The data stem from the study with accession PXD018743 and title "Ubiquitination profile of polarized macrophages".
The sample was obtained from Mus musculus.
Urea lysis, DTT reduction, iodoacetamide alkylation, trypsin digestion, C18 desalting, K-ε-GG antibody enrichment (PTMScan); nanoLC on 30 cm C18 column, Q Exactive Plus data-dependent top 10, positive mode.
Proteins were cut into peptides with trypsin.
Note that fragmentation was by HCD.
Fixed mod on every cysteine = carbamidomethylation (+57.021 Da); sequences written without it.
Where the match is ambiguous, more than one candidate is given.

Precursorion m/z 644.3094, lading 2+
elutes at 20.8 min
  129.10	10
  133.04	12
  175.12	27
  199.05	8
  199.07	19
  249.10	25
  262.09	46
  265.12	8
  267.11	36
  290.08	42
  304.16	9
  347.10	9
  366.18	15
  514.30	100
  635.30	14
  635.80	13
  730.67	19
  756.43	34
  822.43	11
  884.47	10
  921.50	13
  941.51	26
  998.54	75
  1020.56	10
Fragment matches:
ion	m/z
y1 +R	175.12
y2 +E	304.16
y4 +PL	514.30
y5 +K[+114.0429]	756.43
y7 +GQ	941.51
y8 +G	998.54
b2 +CE	290.08
b3 +G	347.10
a1	133.04
a2	262.09
precursor-H2O++	635.30
precursor-NH3++	635.80
Sequence: CEGGQK[+114.0429]PLER
Probability correct: 0.99
Molecular formula: C51H86N18O19S | Theoretical neutral mass: 1286.6037 Da | Precursor error: +0.4 ppm | Share of listed intensity explained: 69% | Protein: Disintegrin and metalloproteinase domain-containing protein 8 (Adam8, Q05910) | Measured neutral mass: 1286.604 Da | Specificity: one end was not made by the enzyme